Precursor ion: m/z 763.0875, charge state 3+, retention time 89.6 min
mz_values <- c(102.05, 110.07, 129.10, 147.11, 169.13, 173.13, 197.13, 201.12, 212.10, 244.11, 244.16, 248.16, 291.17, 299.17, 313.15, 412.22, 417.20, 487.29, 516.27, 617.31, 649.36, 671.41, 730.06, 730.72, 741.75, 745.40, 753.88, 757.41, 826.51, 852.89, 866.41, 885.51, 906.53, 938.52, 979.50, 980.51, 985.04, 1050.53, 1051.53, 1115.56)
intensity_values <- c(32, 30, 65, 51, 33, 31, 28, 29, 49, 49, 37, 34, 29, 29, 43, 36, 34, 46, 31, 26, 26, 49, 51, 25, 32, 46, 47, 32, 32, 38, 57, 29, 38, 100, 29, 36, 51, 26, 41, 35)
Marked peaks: y17++ = 938.52 | y1-H2O = 129.10 | y20+++ = 730.06 | y1 = 147.11 | y6 = 671.41 | internal PNT = 313.15 | y17-CH4SO++ = 906.53 | b4 = 412.22 | y2 = 248.16 | a2 = 169.13 | precursor-NH3+++ = 757.41 | H immonium = 110.07 | b2 = 197.13
Proposed sequence: VPNTPLSM[+15.9949]PLAQHTLPLVNTK, highly likely
Modifications: oxidation on M8
Mass error: +0.0 ppm
Share of listed intensity explained: 38%
Backbone bonds with an ion: 6 of 20
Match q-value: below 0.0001
Residues the ladder does not order: N3-T4, P5-L15, P16-N19

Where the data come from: Proteins were subjected to digestion with trypsin. Acquisition details: instrument Orbitrap Exploris 480, fragmentation HCD.